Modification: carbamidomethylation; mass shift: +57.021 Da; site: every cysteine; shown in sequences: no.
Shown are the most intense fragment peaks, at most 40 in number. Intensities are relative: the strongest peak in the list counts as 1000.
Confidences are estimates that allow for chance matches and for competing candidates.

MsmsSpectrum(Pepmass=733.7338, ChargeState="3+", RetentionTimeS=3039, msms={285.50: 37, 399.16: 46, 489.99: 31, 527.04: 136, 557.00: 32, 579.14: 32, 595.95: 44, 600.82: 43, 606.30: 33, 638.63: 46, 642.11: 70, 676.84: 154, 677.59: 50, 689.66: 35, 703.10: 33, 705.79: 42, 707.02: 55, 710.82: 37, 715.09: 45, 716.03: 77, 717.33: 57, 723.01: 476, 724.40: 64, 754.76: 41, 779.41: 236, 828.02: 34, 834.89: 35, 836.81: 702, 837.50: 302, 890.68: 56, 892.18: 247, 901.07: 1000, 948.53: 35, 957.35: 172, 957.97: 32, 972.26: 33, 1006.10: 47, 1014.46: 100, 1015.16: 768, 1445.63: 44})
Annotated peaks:
557.00,y5
972.26,y8
723.01,y12 2+
779.41,y13 2+
836.81,y14 2+
901.07,y15 2+
957.35,y16 2+
638.63,y16 3+
676.84,y17 3+
399.16,b4
527.04,b5
642.11,b6
948.53,y16-H2O 2+
892.18,y15-H2O 2+ or y15-NH3 2+
1015.16,y17 2+ or b9
ID: GIDIQDLPYVIHYDLPLSK (0.90)
Molecular formula: C103H159N23O30; Monoisotopic mass: 2198.1623 Da; Mass error: +7.8 ppm; Intensity explained: 75%; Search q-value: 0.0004; Source protein: Superfamily II DNA/RNA helicase (C8U37_11046, A0A2T5IJX8); Organism: Trichococcus patagoniensis; Order not fixed by the main ion series: G1-I2, P8-I11, H12-D14, L15-K19

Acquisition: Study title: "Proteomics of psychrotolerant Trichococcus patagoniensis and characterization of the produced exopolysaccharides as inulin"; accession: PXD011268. Organism(s): Trichococcus patagoniensis. The sample: strain: DSM 18806T; material: cells; treatment: growth at 0 °C; extract: French press lysate, in-gel tryptic digest; fraction: gel slice b. Peptides were generated by digestion with trypsin. Tandem mass spectra were obtained on LTQ Orbitrap by means of CID fragmentation. Fragments were measured at unit resolution, so match them within 0.5 m/z.